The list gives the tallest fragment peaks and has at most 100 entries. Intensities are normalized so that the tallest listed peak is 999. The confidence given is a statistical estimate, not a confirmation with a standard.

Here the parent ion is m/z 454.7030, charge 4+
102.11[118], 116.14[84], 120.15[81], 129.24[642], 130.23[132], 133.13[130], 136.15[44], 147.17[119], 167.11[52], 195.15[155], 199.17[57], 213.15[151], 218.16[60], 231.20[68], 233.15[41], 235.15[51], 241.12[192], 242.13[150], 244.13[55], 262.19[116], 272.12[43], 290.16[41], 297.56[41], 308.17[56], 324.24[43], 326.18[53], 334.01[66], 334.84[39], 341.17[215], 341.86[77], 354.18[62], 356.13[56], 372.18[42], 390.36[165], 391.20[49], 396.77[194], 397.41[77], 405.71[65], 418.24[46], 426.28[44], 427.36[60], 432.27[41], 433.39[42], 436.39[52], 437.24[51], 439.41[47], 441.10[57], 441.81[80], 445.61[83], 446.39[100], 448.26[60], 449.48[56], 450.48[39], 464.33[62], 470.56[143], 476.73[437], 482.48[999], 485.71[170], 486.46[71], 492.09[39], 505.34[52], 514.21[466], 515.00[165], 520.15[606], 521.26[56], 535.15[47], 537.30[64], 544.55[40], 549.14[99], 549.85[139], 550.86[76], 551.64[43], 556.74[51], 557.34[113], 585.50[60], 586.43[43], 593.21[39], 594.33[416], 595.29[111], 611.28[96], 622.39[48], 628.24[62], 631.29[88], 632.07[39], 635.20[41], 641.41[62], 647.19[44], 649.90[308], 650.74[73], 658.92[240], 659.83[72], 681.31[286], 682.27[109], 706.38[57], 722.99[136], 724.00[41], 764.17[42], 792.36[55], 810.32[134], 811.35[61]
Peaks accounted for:
- a1, 102.11
- imm. F, 120.15
- y1-H2O, 129.24
- y1, 147.17
- b2-H2O, 241.12
- y2, 262.19
- y6++, 341.17
- y3, 390.36
- y3 13C, 391.20
- y10+++ or y7-H2O++, 396.77
- y12+++, 482.48
- y8++, 485.71
- y9++, 514.21
- y13+++, 520.15
- y4, 537.30
- y5, 594.33
- y5 13C, 595.29
- b5-H2O, 611.28
- b11-H2O++, 631.29
- y11-H2O++, 649.90
- y11++, 658.92
- y6, 681.31
- y6 13C, 682.27
- y12++, 722.99
- y7, 810.32
- y7 13C, 811.35
Top hit: EELKEC(cam)GC(cam)ESGFKDK
Estimated confidence: confident, 99%
Elemental formula: C74H118N20O29S2
Precursor mass error: +0.8 ppm
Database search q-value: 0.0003
Measured neutral mass: 1814.783 Da
Residues the ladder does not order: E5-C6

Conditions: The protein sample was treated with trypsin for digestion. Fragmentation technique: HCD. Fragment masses are of low resolution, good to about 0.5 m/z.